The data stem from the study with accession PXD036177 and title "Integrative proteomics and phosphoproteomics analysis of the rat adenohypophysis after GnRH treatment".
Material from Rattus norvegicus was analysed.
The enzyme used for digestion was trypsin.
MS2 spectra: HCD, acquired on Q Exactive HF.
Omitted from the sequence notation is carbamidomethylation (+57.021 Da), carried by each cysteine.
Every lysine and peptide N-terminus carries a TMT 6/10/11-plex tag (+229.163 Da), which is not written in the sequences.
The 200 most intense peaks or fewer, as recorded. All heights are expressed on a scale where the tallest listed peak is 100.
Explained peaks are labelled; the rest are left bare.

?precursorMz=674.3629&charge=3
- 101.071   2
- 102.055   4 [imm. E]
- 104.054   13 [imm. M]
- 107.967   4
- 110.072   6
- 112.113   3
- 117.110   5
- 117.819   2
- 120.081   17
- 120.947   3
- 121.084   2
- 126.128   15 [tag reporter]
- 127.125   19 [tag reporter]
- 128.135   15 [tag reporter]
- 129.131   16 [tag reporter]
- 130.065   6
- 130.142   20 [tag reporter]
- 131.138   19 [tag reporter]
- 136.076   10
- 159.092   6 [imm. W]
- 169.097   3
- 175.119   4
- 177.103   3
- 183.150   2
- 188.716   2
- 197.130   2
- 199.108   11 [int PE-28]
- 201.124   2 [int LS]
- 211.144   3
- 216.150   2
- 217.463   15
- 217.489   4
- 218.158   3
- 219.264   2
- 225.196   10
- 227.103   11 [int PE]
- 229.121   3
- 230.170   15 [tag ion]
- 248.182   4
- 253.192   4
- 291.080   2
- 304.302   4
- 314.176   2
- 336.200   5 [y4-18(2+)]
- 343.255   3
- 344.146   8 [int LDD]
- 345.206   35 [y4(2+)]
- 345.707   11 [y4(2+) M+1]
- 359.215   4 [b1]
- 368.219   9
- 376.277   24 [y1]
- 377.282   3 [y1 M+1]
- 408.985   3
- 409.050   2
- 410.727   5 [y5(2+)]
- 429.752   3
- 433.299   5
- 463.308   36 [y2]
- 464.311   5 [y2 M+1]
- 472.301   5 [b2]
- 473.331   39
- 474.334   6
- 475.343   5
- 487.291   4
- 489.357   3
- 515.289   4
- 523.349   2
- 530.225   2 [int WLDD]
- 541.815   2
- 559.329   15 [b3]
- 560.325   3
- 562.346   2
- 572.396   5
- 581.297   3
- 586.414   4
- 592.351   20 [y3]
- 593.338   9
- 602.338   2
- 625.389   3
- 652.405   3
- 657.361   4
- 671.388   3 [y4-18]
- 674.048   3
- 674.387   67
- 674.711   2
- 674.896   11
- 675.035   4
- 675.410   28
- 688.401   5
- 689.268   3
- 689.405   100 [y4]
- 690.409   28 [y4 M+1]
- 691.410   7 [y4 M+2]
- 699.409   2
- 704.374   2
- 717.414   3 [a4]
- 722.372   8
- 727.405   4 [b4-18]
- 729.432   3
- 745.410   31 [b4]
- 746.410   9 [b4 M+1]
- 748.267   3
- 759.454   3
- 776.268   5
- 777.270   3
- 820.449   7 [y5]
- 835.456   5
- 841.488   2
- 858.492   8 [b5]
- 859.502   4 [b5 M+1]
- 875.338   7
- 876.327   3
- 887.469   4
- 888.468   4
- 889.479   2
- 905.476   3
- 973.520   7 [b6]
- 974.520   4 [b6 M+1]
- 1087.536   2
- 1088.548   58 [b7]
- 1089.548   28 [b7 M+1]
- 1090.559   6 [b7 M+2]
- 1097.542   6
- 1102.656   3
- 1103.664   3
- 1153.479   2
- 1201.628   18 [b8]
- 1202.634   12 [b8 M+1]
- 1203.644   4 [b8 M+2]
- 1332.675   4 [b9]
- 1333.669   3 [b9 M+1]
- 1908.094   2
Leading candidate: ELSWLDDLMPESK
Certainty: 99%
Next best: nothing close
Mods: only the fixed ones
Formula: C85[13C]8H147N17[15N]2O28S
Error: +3.8 ppm
Matched intensity: 60%
Cleavages seen: 12 of 12
Precursor neutral mass: 2020.067 Da